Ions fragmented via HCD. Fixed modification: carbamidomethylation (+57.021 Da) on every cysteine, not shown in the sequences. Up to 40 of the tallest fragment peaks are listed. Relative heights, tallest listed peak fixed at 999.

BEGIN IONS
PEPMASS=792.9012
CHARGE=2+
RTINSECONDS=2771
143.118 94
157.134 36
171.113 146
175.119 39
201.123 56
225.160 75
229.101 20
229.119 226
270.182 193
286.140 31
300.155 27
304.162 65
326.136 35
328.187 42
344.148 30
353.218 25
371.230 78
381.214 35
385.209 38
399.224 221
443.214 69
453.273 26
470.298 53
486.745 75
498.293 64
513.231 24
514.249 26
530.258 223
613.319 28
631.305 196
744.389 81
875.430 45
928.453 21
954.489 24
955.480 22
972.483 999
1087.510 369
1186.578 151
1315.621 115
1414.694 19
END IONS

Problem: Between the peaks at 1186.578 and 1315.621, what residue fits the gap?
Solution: Subtraction gives 129.043, which matches the residue mass of glutamate (E) (129.043).

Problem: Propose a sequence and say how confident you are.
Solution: GIVEVDPMLTPEER
Reliability: 99%

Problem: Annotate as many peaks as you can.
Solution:
a2 143.118
b2 171.113
y1 175.119
internal-VE-CO 201.123
internal-PM 229.101
internal-VE 229.119
b3 270.182
y2 304.162
internal-EVD-H2O 326.136
internal-VEV 328.187
internal-EVD 344.148
a4 371.230
b4-H2O 381.214
b4 399.224
internal-VEVD 443.214
a5 470.298
y8++ 486.745
b5 498.293
y4-NH3 513.231
y4 530.258
b6 613.319
y5 631.305
y6 744.389
y7 875.430
y8 972.483
y9 1087.510
y10 1186.578
y11 1315.621
y12 1414.694